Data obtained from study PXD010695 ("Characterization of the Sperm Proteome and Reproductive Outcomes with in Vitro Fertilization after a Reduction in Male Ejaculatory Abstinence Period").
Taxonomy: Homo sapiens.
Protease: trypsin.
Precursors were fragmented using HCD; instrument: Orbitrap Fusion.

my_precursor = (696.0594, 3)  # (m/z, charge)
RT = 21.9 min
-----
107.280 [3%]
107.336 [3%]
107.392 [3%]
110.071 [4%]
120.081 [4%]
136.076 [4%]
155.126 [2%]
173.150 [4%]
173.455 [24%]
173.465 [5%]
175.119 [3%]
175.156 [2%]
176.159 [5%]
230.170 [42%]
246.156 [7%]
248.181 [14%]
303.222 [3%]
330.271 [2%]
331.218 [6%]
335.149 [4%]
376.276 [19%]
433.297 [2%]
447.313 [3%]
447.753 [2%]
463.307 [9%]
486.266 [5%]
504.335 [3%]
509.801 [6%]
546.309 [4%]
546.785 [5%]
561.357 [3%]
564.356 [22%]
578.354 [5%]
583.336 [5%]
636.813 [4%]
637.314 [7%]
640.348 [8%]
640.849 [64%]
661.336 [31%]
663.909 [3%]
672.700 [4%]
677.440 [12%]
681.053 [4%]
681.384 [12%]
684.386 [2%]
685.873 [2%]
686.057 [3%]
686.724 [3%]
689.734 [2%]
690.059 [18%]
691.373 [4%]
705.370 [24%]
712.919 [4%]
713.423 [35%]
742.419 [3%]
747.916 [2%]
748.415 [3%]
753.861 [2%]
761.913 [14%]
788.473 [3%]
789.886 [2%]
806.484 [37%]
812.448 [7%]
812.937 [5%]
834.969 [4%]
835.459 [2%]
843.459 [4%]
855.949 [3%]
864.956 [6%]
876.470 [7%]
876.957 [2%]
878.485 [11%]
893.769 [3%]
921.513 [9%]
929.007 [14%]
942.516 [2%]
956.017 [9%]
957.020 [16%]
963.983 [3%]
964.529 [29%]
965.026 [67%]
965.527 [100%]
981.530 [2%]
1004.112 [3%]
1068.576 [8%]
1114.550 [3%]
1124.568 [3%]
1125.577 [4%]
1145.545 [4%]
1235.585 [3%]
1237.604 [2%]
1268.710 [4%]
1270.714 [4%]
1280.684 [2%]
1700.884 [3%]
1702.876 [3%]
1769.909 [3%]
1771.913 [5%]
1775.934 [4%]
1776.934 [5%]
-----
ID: [TMT6plex]-TSQDK[TMT6plex]FDEITSK[TMT6plex] - 99%
Mods: a TMT 6/10/11-plex tag on the N-terminus, a TMT 6/10/11-plex tag on K5 and a TMT 6/10/11-plex tag on K12 | Molecular formula: C83[13C]12H155N18[15N]3O30 | Matched intensity: 43% | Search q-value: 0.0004 | Measured neutral mass: 2085.156 Da | Order not shown by the fragments: none
Fragment matches:
120.081	Imm-F
230.170	intact tag
303.222	a1
331.218	b1
376.276	y1
463.307	y2
509.801	b5^2+
546.309	b3
564.356	y3
583.336	b6^2+
640.849	b7^2+
661.336	b4
677.440	y4
690.059	p-H2O^3+
705.370	b8^2+
713.423	y8^2+
748.415	int(QDK[TMT6plex]F)
761.913	b9^2+
788.473	y5-H2O
806.484	y5
834.969	y10^2+
855.949	b11^2+
878.485	y11^2+
921.513	y6
1068.576	y7
1280.684	b7